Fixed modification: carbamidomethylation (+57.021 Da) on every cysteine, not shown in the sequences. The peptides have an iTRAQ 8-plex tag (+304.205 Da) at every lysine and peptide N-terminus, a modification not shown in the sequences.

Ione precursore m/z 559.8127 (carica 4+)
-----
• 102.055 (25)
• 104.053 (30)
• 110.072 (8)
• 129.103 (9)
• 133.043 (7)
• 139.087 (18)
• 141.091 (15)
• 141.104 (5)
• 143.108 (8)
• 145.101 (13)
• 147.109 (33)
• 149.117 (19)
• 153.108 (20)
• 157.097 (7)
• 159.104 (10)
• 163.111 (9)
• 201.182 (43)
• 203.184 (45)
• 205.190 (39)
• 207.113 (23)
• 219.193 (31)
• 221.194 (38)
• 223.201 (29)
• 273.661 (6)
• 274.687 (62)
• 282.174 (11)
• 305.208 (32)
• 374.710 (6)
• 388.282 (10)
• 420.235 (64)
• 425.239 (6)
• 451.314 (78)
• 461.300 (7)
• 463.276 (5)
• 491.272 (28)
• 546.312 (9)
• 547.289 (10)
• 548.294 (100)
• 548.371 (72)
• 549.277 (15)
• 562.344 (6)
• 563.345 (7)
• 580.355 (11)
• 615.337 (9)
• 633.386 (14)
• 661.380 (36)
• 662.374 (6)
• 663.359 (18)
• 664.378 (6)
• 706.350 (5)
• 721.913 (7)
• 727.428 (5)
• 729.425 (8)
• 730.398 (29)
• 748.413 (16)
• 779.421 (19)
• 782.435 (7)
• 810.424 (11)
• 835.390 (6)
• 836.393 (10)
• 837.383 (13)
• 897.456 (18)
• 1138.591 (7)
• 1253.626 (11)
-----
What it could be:
1. DAGLSFKDDMPK - 99%
Mods: only the fixed ones
Elemental formula: C78[13C]21H162N23[15N]3O29S
Mass error: -5.4 ppm
Matched intensity: 47%
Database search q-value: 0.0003
Neutral mass: 2235.222 Da
Assignments:
451.314  y(1)
548.371  y(2)
274.687  y(2)^2
420.235  b(1)
491.272  b(2)
548.294  b(3)
661.380  b(4)
748.413  b(5)
721.913  b(8)^2
779.421  b(9)^2
662.374  y(3)-NH3
730.398  b(5)-H2O
463.276  a(2)
633.386  a(4)
663.359  int KDD
782.435  int SFKD
810.424  int FKDD
104.053  M immonium

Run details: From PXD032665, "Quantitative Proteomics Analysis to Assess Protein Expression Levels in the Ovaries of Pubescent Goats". Origin (species): Capra hircus. Sample details: strain: Anhui white goat; material: ovary; itraq mix: prepubertal and pubertal ovaries. Proteins were subjected to digestion with trypsin. Instrument used: Q Exactive HF.